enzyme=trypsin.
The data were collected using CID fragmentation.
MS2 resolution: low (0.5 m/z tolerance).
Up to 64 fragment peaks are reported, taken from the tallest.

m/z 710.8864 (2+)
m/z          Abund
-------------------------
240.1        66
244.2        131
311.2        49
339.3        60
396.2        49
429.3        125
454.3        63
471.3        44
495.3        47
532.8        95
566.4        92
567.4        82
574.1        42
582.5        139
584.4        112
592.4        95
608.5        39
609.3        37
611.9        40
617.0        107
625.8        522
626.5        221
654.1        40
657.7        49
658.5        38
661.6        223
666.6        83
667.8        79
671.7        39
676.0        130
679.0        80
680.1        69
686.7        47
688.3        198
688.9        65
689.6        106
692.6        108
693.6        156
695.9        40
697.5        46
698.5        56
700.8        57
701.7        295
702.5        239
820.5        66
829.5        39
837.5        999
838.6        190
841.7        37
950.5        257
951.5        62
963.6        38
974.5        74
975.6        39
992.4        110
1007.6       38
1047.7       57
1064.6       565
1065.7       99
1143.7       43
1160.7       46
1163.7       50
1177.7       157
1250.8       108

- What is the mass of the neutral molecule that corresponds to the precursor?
  Using (m/z − 1.00728) × 2, the mass is 1419.758 Da.

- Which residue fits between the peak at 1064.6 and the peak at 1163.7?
  The match is valine (V): gap 99.1, residue mass 99.1.

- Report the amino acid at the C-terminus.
  Lysine [K].

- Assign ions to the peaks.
  240.1  b3-H2O
244.2  y2
339.3  b4-H2O
429.3  y3
454.3  b5-NH3
471.3  b5
532.8  y8++
566.4  b6-H2O
582.5  y9++
584.4  b6
592.4  y4
617.0  y10-H2O++
625.8  y10++
661.6  y11++
697.5  b7-H2O
698.5  b7-NH3
820.5  y6-NH3
829.5  b8
837.5  y6
838.6  y6 M+1
950.5  y7
951.5  y7 M+1
974.5  b9-H2O
992.4  b9
1047.7  y8-NH3
1064.6  y8
1065.7  y8 M+1
1160.7  b10-NH3
1163.7  y9
1177.7  b10
1250.8  y10

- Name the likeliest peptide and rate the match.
  VASVNIMNYK[Carbamidomethyl]PK
ID confidence: probable

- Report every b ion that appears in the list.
  b5, b6, b8, b9 and b10.

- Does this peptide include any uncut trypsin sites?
  No.

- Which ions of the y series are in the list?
  y2, y3, y4, y6, y7, y8, y9, y10 and y11.

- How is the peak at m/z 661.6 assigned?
  Peak at m/z 661.6, assigned y11++: the last 11 residues (ASVNIMNYKPK), charge 2+.